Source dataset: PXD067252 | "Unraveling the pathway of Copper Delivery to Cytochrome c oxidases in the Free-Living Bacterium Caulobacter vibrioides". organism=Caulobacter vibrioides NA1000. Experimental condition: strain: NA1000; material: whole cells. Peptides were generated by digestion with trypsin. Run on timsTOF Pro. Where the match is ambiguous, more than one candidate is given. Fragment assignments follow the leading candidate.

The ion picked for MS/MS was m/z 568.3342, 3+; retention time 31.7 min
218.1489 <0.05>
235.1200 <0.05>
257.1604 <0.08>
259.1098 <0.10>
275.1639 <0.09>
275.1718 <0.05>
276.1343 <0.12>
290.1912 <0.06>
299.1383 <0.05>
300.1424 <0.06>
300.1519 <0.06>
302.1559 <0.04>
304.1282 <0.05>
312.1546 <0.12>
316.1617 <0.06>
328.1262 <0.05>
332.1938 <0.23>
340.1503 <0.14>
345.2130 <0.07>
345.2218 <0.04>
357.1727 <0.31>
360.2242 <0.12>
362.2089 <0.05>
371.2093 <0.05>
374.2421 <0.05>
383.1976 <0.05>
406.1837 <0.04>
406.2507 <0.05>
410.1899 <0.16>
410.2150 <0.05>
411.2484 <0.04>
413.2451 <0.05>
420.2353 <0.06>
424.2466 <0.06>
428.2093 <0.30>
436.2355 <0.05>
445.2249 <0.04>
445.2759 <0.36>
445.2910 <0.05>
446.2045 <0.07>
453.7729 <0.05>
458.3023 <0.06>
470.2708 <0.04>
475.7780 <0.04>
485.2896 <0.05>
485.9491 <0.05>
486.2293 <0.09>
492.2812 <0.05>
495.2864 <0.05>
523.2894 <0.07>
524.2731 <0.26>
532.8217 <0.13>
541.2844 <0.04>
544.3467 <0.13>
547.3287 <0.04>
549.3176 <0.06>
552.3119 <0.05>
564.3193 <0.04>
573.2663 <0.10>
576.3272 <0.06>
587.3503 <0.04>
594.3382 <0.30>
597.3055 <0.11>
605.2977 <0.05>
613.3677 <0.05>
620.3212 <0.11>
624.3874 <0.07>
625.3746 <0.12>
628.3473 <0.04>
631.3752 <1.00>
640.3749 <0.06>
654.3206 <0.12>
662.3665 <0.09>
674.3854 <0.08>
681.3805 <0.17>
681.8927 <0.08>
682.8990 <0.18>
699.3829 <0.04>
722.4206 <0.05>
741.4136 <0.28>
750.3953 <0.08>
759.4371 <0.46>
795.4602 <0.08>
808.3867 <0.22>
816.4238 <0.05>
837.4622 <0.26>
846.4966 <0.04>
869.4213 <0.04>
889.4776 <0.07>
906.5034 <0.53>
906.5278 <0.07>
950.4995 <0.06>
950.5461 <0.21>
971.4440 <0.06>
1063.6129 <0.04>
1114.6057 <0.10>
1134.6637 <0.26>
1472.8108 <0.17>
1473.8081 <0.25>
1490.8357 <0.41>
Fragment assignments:
218.1489 → y2
360.2242 → y4
475.7780 → y9^2+
552.3119 → b5-17
594.3382 → y6
624.3874 → y12^2+
640.3749 → b6
681.8927 → y13^2+
699.3829 → b13-17^2+
722.4206 → y7
795.4602 → y15^2+
837.4622 → y8
950.5461 → y9
1063.6129 → y10
1134.6637 → y11
1472.8108 → y14-18
1473.8081 → y14-17
1490.8357 → y14
Top candidate: LVQDLALLDKPHAAAK
Confidence: 99%
Not ruled out: none in contention
Elemental formula: C77H131N21O22
Monoisotopic mass: 1701.9778 Da
Explained intensity: 22%
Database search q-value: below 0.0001
From protein: histidine kinase (CCNA_02409, A0A0H3C903)
Residues: 297-312
Observed mass: 1701.981 Da
Order not fixed by the main ion series: P11-H12, A15-K16
Likely also present: EVFQSVIGQK, charge 2, m/z 567.81; its peaks: y2 275.1718, y3 332.1938, y4 445.2759, y5 544.3467, y6 631.3752, y7 759.4371, y8 906.5034